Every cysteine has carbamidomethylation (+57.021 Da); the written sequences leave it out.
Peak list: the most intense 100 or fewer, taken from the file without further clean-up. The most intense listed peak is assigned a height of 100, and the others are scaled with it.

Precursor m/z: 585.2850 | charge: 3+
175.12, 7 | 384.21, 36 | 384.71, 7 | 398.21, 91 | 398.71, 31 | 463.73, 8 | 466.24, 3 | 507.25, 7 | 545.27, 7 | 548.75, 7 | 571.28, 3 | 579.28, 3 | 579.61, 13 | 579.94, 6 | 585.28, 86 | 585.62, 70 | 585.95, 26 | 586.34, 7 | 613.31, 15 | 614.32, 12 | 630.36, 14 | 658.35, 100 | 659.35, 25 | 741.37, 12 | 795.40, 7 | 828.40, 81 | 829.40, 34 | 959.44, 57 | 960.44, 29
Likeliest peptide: TRDATLHMSQFYQR - 0.99
Error: -1.9 ppm; Explained intensity: 94%; Organism: Pseudomonas putida
Assigned peaks: 175.12 is y1, 398.21 is b7^2, 398.71 is b7^2+i, 463.73 is b8^2, 466.24 is y3, 507.25 is b9^2, 545.27 is b5, 548.75 is y8^2, 571.28 is b10^2, 579.28 is parent-H2O^3, 579.61 is parent-NH3^3, 579.94 is parent-NH3^3+i, 585.28 is parent^3, 585.62 is parent^3+i, 585.95 is parent^3+2i, 613.31 is y4, 614.32 is y4+i, 630.36 is a6, 658.35 is b6, 659.35 is b6+i, 741.37 is y5, 795.40 is b7, 828.40 is y6, 829.40 is y6+i, 959.44 is y7, 960.44 is y7+i

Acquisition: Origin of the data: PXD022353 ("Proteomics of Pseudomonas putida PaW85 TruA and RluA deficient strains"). This sample is of Pseudomonas putida KT2440 origin. Experimental condition: strain: PaW85 (KT2440 isogenic); material: whole cells; genotype: wild type; medium: M9 glucose + casamino acids; time: mid-log phase. Proteolysis: trypsin. MS/MS acquired on LTQ Orbitrap XL.